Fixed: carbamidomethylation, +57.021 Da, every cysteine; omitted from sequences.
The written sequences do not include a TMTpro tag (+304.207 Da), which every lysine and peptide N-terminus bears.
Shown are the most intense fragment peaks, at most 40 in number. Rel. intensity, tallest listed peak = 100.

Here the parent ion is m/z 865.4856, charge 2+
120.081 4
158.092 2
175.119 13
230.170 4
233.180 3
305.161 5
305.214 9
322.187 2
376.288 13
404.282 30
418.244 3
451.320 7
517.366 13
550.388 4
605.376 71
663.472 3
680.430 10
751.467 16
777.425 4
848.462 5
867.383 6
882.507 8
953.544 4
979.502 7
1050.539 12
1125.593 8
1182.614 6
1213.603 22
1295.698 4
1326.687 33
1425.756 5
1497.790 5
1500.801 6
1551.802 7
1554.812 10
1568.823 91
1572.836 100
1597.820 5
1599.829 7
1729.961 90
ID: VIYAMAGDGLLFR
ID confidence: 99%
Lower-ranked matches: n/a
Chemical formula: C74[13C]7H129N17[15N]2O20S
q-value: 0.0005
Protein match: Solute carrier family 7, member 14 (Slc7a14, D3ZSU3)
Position in protein: 360-372
Precursor neutral mass: 1728.957 Da
Order not shown by the fragments: G7-D8
Peaks accounted for:
  175.119 y1 +R
  322.187 y2 +F
  605.376 y5 +GLL
  777.425 y7 +GD
  848.462 y8 +A
  979.502 y9 +M
  1050.539 y10 +A
  1213.603 y11 +Y
  1326.687 y12 +I
  404.282 b1 +V
  517.366 b2 +I
  680.430 b3 +Y
  751.467 b4 +A
  882.507 b5 +M
  953.544 b6 +A
  1125.593 b8 +GD
  1182.614 b9 +G
  1295.698 b10 +L
  158.092 y1-17
  305.161 y2-17
  418.244 y3-17
  376.288 a1
  1729.961 precursor
  120.081 imm(F)
  305.214 cleaved tag

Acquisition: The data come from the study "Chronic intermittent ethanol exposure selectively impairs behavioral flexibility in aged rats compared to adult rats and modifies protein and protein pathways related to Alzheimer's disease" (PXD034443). Organism of origin: Rattus norvegicus. Conditions of this sample: material: hippocampus; time: aged (70 weeks old at start); tmt mix: ethanol gavage and water gavage rats; fraction: 19. The proteins were cleaved with trypsin. MS instrument: Q Exactive HF.